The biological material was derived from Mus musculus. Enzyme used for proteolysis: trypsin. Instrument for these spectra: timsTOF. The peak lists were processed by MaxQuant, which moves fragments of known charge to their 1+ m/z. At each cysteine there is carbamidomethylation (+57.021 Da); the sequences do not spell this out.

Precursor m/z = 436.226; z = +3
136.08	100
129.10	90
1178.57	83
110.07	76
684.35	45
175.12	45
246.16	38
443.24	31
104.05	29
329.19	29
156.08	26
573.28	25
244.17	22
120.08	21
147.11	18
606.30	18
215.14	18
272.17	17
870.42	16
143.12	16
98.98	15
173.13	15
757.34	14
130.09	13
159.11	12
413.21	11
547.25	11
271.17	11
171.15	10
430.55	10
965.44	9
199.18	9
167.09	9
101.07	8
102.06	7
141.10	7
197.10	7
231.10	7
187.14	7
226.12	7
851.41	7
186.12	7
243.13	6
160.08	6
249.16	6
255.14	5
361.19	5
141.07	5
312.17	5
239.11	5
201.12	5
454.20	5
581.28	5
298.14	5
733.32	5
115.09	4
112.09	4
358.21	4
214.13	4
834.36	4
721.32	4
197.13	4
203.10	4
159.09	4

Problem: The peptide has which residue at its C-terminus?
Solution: It is arginine (R).

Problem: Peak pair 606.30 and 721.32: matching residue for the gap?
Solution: Difference 115.02, in line with aspartate (D) (residue mass 115.03).

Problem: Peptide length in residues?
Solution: Number of residues: 11.

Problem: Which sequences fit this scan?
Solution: KGRPFDYNGPR (almost certain, 99%)

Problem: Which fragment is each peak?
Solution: {"136.08": "Y immonium", "1178.57": "y10", "684.35": "b6-NH3", "175.12": "y1", "443.24": "y4", "329.19": "y3", "120.08": "F immonium", "606.30": "y5", "272.17": "y2", "430.55": "precursor-NH3³⁺", "965.44": "y8", "186.12": "b2", "255.14": "y2-NH3", "581.28": "y10-NH3²⁺", "112.09": "R-NH3 immonium", "721.32": "y6"}

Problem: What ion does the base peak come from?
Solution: You are looking at Y immonium at m/z 136.08, which corresponds to the immonium ion of tyrosine.

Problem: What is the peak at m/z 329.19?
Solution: The annotation at m/z 329.19 is y3, which stands for the last 3 residues (GPR), charge 1+.

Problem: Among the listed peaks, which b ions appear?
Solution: b2.

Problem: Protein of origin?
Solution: Protein disulfide-isomerase A4 (Pdia4, P08003), residues 253 to 263.